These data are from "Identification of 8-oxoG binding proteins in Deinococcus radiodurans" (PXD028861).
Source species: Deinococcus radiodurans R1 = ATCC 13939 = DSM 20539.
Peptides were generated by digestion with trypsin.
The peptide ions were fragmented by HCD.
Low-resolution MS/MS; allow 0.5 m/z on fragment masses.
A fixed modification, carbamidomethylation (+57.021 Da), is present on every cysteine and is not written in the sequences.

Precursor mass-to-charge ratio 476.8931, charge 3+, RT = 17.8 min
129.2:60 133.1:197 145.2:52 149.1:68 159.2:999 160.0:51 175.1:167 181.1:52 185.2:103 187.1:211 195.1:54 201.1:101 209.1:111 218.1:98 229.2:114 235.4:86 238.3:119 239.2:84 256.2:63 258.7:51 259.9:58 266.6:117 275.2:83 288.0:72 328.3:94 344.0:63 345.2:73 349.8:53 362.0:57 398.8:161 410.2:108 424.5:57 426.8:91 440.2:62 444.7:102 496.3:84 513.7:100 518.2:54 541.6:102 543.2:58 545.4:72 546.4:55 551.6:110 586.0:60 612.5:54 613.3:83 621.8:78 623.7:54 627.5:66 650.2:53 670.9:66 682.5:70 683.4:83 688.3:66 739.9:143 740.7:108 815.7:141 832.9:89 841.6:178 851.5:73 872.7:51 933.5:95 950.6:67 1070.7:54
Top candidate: SVCGGQTGHAEAVR
Estimated confidence: 99%
Elemental formula: C56H93N21O21S | Mass error: -0.1 ppm | Share of listed intensity explained: 31% | Protein match: Peptide methionine sulfoxide reductase MsrA (msrA, Q9RTB6) | Location: 74-87 | Protein's organism: Deinococcus radiodurans | Residues the ladder does not order: S1-V2, G5-G8, A10-E11, A12-V13
Marked peaks:
129.2 60 none
133.1 197 none
145.2 52 none
149.1 68 none
159.2 999 a2
160.0 51 none
175.1 167 y1
181.1 52 none
185.2 103 none
187.1 211 b2
195.1 54 none
201.1 101 none
209.1 111 none
218.1 98 none
229.2 114 none
235.4 86 none
238.3 119 none
239.2 84 none
256.2 63 y2-H2O
258.7 51 none
259.9 58 none
266.6 117 none
275.2 83 none
288.0 72 none
328.3 94 y3-NH3
344.0 63 none
345.2 73 y3
349.8 53 none
362.0 57 none
398.8 161 none
410.2 108 none
424.5 57 none
426.8 91 none
440.2 62 none
444.7 102 none
496.3 84 none
513.7 100 y10++
518.2 54 none
541.6 102 y11++
543.2 58 none
545.4 72 y5
546.4 55 none
551.6 110 none
586.0 60 none
612.5 54 none
613.3 83 none
621.8 78 y12++
623.7 54 none
627.5 66 none
650.2 53 none
670.9 66 none
682.5 70 y6
683.4 83 none
688.3 66 none
739.9 143 none
740.7 108 none
815.7 141 none
832.9 89 none
841.6 178 none
851.5 73 none
872.7 51 none
933.5 95 none
950.6 67 none
1070.7 54 none